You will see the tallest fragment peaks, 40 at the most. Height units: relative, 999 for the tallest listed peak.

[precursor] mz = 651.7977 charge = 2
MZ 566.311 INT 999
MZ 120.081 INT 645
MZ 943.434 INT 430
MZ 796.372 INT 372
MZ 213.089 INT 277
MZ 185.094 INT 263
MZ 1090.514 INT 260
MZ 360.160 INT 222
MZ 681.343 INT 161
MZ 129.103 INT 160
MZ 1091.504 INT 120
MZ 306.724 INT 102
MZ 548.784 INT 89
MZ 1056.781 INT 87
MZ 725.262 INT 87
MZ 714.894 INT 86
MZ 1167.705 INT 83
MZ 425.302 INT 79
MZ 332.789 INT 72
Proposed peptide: DPFFDDPFFR [confident, 99%]
Molecular formula: C64H79N13O17
Precursor mass error: +7.0 ppm
Explained intensity: 79%
Bonds covered: 5 of 9
Residues whose order the peaks leave open: D1-P2, P7-R10
Fragment matches:
| m/z | ion |
|---|---|
| 120.081 | Imm-F |
| 185.094 | a2 |
| 213.089 | b2 |
| 360.160 | b3 |
| 566.311 | y4 |
| 681.343 | y5 |
| 796.372 | y6 |
| 943.434 | y7 |
| 1090.514 | y8 |

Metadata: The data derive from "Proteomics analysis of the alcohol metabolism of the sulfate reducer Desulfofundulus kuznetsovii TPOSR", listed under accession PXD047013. Source species: Desulfofundulus sp. TPOSR. Sample details: strain: TPOSR (DSM 110707); genome: GCF_011393055.1; material: cells; treatment: lactate (20 mM) as electron donor; time: mid-exponential phase. Proteins were subjected to digestion with trypsin. Note that the data were acquired on Orbitrap Exploris 480 with HCD fragmentation.